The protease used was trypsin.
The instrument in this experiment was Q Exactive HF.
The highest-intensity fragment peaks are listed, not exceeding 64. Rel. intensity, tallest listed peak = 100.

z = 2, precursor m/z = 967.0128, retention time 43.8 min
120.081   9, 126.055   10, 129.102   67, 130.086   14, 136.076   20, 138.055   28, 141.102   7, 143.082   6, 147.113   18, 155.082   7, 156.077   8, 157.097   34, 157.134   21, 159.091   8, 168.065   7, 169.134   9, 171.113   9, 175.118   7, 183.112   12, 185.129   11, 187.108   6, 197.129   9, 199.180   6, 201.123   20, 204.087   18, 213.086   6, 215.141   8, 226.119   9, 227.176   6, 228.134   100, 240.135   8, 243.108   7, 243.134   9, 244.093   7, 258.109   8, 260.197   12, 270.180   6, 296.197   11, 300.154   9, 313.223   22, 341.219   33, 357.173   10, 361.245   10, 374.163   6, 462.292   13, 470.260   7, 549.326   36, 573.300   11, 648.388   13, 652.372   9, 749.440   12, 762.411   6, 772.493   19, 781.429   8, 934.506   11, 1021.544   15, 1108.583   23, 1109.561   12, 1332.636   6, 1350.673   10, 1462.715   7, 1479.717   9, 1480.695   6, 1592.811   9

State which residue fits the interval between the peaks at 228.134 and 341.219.
The match is leucine or isoleucine (L/I): gap 113.085, residue mass 113.084.

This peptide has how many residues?
A total of 19 residues.

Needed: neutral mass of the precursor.
Neutral mass = 2 × (m/z − 1.00728) = 1932.011 Da.

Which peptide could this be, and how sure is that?
GVAIIENQSSGQTVSTTLK
Certainty: 99%

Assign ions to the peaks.
y1: 147.113
y2: 260.197
y3: 361.245
y4: 462.292
y5: 549.326
y6: 648.388
y7: 749.440
y10: 1021.544
y11: 1108.583
y13: 1350.673
y14: 1479.717
y15: 1592.811
b2: 157.097
b3: 228.134
b4: 341.219
y1-NH3: 130.086
y14-NH3: 1462.715
a2: 129.102
a4: 313.223
int AI-CO: 157.134
int VA: 171.113
int TV-H2O: 183.112
int AI: 185.129
int VS: 187.108
int TL-H2O: 197.129
int II-CO: 199.180
int TV: 201.123
int TL: 215.141
int II: 227.176
int NQ: 243.108
int IE: 243.134
int EN: 244.093
int IIEN: 470.260

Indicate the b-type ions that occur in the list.
b2, b3 and b4.

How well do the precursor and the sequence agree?
m/z calculated: 967.0155. Resulting error: -2.8 ppm.

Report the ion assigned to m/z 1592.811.
The signal at m/z 1592.811 is annotated y15: the last 15 residues (IENQSSGQTVSTTLK), charge 1+.